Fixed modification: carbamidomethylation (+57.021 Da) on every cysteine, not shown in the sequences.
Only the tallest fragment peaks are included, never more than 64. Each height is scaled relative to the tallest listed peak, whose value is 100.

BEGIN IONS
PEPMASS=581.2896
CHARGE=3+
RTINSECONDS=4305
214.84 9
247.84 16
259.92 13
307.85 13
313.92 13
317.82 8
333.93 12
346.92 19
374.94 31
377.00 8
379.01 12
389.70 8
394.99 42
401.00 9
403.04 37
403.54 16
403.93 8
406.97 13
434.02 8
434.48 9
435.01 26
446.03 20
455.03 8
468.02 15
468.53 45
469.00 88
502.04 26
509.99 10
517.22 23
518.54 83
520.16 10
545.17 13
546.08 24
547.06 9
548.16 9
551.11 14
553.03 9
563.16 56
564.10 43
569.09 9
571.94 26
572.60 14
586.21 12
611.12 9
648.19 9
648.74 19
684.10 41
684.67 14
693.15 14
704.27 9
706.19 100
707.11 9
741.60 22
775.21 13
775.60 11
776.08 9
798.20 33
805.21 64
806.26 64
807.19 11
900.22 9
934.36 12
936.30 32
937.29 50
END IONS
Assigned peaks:
mz,ion
259.92,y2 +IK
374.94,y3 +D
446.03,y4 +A
706.19,y6 +EM
805.21,y7 +V
403.04,y7^2
936.30,y8 +M
468.53,y8^2
693.15,b6
806.26,b7 +L
937.29,b8 +M
518.54,b9^2 +V
648.74,b11^2 +EM
684.10,b12^2 +A
741.60,b13^2 +D
798.20,b14^2 +I
707.11,y6+i
807.19,b7+i
Matches:
1) THIDEPLMVEMADIK	very strong, 99%
Theoretical neutral mass: 1740.8426 Da | Error: +2.5 ppm | Intensity explained: 47% | Bond coverage: 8 of 14 | Residues the ladder does not order: T1-P6, E10-M11

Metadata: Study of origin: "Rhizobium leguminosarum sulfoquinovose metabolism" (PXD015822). Derived from Rhizobium cf. leguminosarum. The sample: material: whole cell lysate; treatment: sulfoquinovose. Cleavage enzyme: trypsin. Note that the data were acquired on LTQ Orbitrap Elite with CID fragmentation. Low-resolution MS/MS; allow 0.5 m/z on fragment masses.